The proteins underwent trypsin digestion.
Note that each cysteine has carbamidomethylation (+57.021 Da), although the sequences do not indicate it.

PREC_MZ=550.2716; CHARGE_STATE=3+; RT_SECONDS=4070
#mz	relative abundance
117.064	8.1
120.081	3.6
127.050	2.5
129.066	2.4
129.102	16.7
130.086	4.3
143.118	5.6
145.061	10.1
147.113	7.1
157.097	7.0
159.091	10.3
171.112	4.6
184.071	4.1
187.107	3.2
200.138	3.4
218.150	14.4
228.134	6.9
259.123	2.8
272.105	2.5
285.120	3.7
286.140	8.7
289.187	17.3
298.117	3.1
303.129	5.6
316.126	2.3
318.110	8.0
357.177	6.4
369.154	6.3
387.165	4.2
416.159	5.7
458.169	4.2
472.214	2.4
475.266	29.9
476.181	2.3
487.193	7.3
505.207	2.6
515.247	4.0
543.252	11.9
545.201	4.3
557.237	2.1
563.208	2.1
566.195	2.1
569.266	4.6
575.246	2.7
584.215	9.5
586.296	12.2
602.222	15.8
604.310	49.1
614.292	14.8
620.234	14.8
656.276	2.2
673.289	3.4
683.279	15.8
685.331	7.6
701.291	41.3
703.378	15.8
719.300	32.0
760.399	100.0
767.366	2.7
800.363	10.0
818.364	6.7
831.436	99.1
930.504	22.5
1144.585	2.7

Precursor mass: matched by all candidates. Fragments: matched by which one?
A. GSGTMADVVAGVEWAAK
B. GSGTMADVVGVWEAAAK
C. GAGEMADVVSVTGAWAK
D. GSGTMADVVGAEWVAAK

A

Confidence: very strong
Fragment ions: 147.113 -> y1; 218.150 -> y2; 289.187 -> y3; 475.266 -> y4; 604.310 -> y5; 703.378 -> y6; 760.399 -> y7; 831.436 -> y8; 930.504 -> y9; 145.061 -> b2; 303.129 -> b4; 505.207 -> b6; 620.234 -> b7; 719.300 -> b8; 818.364 -> b9; 129.102 -> y1-H2O; 130.086 -> y1-NH3; 200.138 -> y2-H2O; 586.296 -> y5-H2O; 127.050 -> b2-H2O; 184.071 -> b3-H2O; 285.120 -> b4-H2O; 416.159 -> b5-H2O; 487.193 -> b6-H2O; 602.222 -> b7-H2O; 701.291 -> b8-H2O; 800.363 -> b9-H2O; 117.064 -> a2; 129.066 -> internal AG; 143.118 -> internal VA-CO; 157.097 -> internal GV; 171.112 -> internal VA; 228.134 -> internal VAG; 286.140 -> internal ADV; 318.110 -> internal MAD; 357.177 -> internal AGVE; 369.154 -> internal EWA-H2O; 387.165 -> internal EWA; 159.091 -> imm W